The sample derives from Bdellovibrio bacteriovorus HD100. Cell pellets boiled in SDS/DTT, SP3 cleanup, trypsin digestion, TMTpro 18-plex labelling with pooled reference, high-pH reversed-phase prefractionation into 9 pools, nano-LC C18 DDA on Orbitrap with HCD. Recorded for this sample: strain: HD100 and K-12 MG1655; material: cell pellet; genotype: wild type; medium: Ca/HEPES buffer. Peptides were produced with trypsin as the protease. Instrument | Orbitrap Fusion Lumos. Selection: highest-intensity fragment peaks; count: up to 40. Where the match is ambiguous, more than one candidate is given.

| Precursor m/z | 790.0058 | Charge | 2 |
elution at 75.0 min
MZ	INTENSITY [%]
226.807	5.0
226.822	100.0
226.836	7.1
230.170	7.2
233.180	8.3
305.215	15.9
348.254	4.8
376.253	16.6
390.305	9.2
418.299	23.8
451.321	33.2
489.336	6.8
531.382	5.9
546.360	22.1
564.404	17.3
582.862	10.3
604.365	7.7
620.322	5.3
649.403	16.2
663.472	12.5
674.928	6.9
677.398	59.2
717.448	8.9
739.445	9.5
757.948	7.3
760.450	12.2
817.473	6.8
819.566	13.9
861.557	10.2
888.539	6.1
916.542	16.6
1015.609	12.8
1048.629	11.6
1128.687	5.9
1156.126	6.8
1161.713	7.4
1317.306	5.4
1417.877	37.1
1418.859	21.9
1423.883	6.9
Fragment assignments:
y1	451.321
y2	564.404
y3	663.472
y5	819.566
y7	1048.629
y8	1161.713
b1	418.299
b2	531.382
b4	760.450
b5	817.473
b6	916.542
b7	1015.609
b8	1128.687
a1	390.305
cleaved tag	305.215
Matches:
  [+304.2071]-LINDGVVLK[+304.2071] (prob. 50%)
  [+304.2071]-LLNDGVVLK[+304.2071] (prob. 50%)
Measured neutral mass: 1577.997 Da